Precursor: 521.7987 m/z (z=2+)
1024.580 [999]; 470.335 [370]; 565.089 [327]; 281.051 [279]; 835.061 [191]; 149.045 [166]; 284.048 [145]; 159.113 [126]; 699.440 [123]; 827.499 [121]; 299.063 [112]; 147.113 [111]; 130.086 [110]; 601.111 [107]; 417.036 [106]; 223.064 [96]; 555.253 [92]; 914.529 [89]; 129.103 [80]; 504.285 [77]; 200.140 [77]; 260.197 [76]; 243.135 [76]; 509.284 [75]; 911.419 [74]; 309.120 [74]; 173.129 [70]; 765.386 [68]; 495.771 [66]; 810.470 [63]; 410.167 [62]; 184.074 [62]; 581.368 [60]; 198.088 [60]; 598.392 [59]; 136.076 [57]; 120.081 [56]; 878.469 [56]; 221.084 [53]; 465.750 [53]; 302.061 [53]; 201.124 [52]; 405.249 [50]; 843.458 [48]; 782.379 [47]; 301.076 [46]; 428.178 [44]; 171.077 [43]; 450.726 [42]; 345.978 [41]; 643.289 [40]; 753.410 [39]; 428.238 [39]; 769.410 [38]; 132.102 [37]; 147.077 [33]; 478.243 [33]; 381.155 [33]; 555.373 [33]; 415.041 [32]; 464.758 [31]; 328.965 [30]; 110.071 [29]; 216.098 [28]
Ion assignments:
147.113	y1
260.197	y2
470.335	y4
598.392	y5
699.440	y6
827.499	y7
914.529	y8
216.098	b2
129.103	y1-H2O
130.086	y1-NH3
581.368	y5-NH3
810.470	y7-NH3
405.249	y7-H2O++
198.088	b2-H2O
428.178	b4-NH3
555.253	b5-H2O
765.386	b7-H2O
878.469	b8-H2O
Best hit: QSQTQPLLK
Probability: 99%
Also possible: none
PTMs: none
Chemical formula: C45H79N13O15
Error: +0.9 ppm
Backbone bonds with an ion: 7 of 8
Source protein: Cell division cycle and apoptosis regulator protein 1 (CCAR1, Q8IX12)
Location: 213-221
Observed mass: 1041.583 Da
Order not fixed by the main ion series: P6-L7

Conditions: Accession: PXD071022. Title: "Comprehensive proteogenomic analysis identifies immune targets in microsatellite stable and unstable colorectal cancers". organism=Homo sapiens. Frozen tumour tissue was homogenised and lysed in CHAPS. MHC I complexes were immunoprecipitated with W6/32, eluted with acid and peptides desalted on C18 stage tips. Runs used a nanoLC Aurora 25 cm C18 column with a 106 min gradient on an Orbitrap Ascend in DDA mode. No protease digestion was performed before the peptides were measured. What were the spectra measured on? Orbitrap Ascend.